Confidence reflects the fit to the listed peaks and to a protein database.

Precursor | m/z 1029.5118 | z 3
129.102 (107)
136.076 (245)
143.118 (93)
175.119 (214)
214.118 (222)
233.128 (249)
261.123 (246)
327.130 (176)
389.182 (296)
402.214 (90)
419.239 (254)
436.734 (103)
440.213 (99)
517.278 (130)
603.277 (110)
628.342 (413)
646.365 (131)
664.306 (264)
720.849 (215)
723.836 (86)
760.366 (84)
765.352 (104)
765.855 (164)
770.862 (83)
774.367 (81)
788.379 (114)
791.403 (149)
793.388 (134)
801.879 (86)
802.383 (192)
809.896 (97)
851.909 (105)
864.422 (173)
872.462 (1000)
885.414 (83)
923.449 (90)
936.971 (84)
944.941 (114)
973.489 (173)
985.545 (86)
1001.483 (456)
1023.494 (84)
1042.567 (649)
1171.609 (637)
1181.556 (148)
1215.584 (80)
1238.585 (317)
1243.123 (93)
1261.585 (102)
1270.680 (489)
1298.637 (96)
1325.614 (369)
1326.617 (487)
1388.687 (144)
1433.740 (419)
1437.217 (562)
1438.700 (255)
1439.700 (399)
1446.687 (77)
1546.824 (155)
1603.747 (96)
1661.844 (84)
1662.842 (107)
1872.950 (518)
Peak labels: 136.076 (imm(Y)) | 175.119 (y1) | 214.118 (b2) | 233.128 (int. PY-CO) | 261.123 (int. PY) | 327.130 (int. PND) | 389.182 (int. PYQ) | 402.214 (y3-NH3) | 419.239 (y3) | 436.734 (y7^2) | 440.213 (int. PNDL) | 517.278 (int. PYQK) | 603.277 (int. PNDLY) | 646.365 (y5) | 770.862 (b13^2) | 793.388 (int. PYQKFE) | 872.462 (y7) | 936.971 (y16^2) | 985.545 (y8) | 1042.567 (y9) | 1171.609 (y10) | 1243.123 (y21^2) | 1270.680 (y11) | 1298.637 (y22-NH3^2) | 1388.687 (y23^2) | 1433.740 (y12) | 1437.217 (y24^2) | 1546.824 (y13) | 1661.844 (y14) | 1662.842 (y14 isotope) | 1872.950 (y16)
Ranking:
- (+43.01)-AVPYQKFEAHPNDLYVEGLPENIPFR (confidence 0.90)
Modifications: carbamylation on the N-terminus | Chemical formula: C143H208N36O41 | Monoisotopic mass: 3085.5298 Da | Mass error: -5.2 ppm | Cleavages seen: 15 of 25 | From protein: General transcription factor II-I (GTF2I, P78347) | Organism: Homo sapiens

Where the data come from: The sample is from Homo sapiens. Experimental condition: clinical group: histologically normal; time: adult; material: natural killer cells; extract: basic reversed-phase peptide fractionation; method: basic reversed-phase fractionation, LTQ Orbitrap Elite; fraction: 02. Cleavage enzyme: trypsin. Precursors were fragmented using HCD.